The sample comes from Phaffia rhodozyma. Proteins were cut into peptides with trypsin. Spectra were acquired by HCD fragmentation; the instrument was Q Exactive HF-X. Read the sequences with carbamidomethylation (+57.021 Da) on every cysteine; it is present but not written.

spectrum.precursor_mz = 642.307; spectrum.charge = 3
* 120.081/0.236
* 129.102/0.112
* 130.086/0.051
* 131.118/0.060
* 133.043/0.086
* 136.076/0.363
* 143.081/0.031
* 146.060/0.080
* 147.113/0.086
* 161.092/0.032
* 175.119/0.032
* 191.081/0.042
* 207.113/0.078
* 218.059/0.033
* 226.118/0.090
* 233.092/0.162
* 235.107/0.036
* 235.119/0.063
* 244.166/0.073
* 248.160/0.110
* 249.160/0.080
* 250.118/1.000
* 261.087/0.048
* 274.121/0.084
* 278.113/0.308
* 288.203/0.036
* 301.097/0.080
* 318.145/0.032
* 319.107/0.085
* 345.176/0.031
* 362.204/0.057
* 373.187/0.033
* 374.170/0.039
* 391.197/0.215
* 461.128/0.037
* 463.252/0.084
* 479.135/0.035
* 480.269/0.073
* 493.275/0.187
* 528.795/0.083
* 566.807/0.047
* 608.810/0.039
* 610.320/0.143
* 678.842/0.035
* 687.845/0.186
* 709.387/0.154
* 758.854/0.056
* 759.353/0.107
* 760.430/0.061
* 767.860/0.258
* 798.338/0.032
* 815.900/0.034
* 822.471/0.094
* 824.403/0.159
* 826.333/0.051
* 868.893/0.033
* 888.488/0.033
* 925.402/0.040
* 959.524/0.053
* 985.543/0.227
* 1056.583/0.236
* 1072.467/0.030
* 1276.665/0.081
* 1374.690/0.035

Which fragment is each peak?
147.11 = y1 +K, 248.16 = y2 +T, 362.20 = y3 +N, 463.25 = y4 +T, 610.32 = y5 +F, 709.39 = y6 +V, 822.47 = y7 +I, 959.52 = y8 +H, 480.27 = y8^2+, 1056.58 = y9 +P, 528.80 = y9^2+, 608.81 = y10^2+ +C, 1374.69 = y12 +GT, 687.85 = y12^2+, 767.86 = y13^2+ +C, 824.40 = y14^2+ +L, 278.11 = b2 +NY, 391.20 = b3 +L, 129.10 = y1-H2O, 130.09 = y1-NH3, 345.18 = y3-NH3, 678.84 = y12-H2O^2+, 758.85 = y13-H2O^2+, 759.35 = y13-NH3^2+, 261.09 = b2-NH3, 373.19 = b3-H2O, 374.17 = b3-NH3, 250.12 = a2, 218.06 = internal-CG, 235.12 = internal-PH, 274.12 = internal-LC, 301.10 = internal-CGT-H2O, 319.11 = internal-CGT, 479.14 = internal-CGTC, 120.08 = immonium F, 133.04 = immonium C(cam), 136.08 = immonium Y

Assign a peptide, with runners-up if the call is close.
  NYLCGTCPHIVFTNTK: 0.99

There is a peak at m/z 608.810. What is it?
mz=608.810; ion=y10^2+; description=the last 10 residues (CPHIVFTNTK), charge 2+

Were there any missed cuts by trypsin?
Missed sites: 0.